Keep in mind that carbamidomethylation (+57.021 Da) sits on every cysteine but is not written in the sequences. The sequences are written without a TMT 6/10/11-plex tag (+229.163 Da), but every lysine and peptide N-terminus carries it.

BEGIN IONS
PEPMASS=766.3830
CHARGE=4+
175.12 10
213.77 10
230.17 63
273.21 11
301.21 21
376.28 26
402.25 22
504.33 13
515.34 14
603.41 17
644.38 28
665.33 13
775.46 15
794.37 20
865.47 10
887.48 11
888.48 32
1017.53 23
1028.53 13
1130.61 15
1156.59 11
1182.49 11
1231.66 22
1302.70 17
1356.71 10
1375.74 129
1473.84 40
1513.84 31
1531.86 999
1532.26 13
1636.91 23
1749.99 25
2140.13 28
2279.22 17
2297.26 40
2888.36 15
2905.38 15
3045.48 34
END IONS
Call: FCQECNNMLYPKEDKENR
Chance of being right: 90%
Modifications: only the fixed ones; Calculated monoisotopic mass: 3061.5028 Da; Intensity explained: 12%; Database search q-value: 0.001; Stretches of unproven order: F1-Q3, C5-N7, P11-D14, K15-N17
Labelled peaks: 175.12 y1, 230.17 whole tag, 665.33 b3, 775.46 y4, 794.37 b4, 1182.49 b7, 1473.84 y8, 1636.91 y9, 1749.99 y10

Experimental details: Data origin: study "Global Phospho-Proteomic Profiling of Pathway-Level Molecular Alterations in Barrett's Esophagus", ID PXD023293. organism=Homo sapiens. Recorded for this sample: material: esophageal biopsy; multiplexed: Barrett's esophagus, paired adjacent normal and non-Barrett's control biopsies. Proteolysis was carried out with trypsin. Which instrument? Q Exactive HF-X. Fragment peaks have been charge-reduced to 1+ wherever their charge could be determined.